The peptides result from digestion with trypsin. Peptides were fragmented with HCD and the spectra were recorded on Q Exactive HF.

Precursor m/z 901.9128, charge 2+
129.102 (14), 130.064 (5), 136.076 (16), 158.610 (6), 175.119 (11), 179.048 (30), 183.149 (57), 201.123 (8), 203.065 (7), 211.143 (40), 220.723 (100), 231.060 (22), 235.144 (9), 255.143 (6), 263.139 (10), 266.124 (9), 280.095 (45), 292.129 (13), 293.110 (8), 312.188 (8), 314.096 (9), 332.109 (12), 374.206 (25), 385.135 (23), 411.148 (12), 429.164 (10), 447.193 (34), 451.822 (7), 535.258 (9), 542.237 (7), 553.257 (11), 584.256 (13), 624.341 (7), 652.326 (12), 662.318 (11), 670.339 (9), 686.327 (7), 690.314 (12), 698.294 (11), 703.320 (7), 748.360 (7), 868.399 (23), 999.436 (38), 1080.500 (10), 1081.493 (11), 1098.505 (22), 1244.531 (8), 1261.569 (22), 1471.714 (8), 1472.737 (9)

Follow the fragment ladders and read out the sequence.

The precursor at m/z 901.9128, charge 2+, has a neutral mass of 1801.811 Da.

We read the y series from the C-terminus, starting from water plus a proton (19.018):
y(n) 447.193: +428.175 = residues left unassigned
y(n) 584.256: +137.063 = H
y(n) 698.294: +114.038 = N
y(n) 868.399: +170.105 = a mass that would fit A + V, or G + L/I
y(n) 999.436: +131.037 = M
y(n) 1098.505: +99.069 = V
y(n) 1261.569: +163.064 = Y
y(n) 1471.714: +210.145 = a mass that would fit L/I + P
Step from the last y ion to MH+: 331.10 = residues left unassigned

The b-ion series, read from the N-terminus, with a start of 1.007 (one proton):
b2 231.060: +230.053 = a mass that would fit D + D
b3 332.109: +101.049 = T
b4 429.164: +97.055 = P
b5 542.237: +113.073 = L/I

Reading, N- to C-terminus: <230.053>TPLYVM<170.105>NH<428.175> (unresolved stretches are given as masses). L stands for leucine or isoleucine, which have the same mass.

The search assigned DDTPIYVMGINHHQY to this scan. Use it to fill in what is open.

230.053 = DD (calculated 230.054)
170.105 = GI (calculated 170.106)
428.175 = HQY (calculated 428.181)
Calculated mass 1801.809 Da; observed 1801.811 Da.

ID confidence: 99%
Marked peaks: 447.193: y(3) | 584.256: y(4) | 698.294: y(5) | 868.399: y(7) | 999.436: y(8) | 1098.505: y(9) | 1261.569: y(10) | 1471.714: y(12) | 231.060: b(2) | 332.109: b(3) | 429.164: b(4) | 542.237: b(5) | 292.129: y(2)-H2O | 293.110: y(2)-NH3 | 1081.493: y(9)-NH3 | 1244.531: y(10)-NH3 | 314.096: b(3)-H2O | 411.148: b(4)-H2O | 203.065: a(2) | 312.188: internal-TPI | 374.206: internal-PIY | 136.076: imm. Y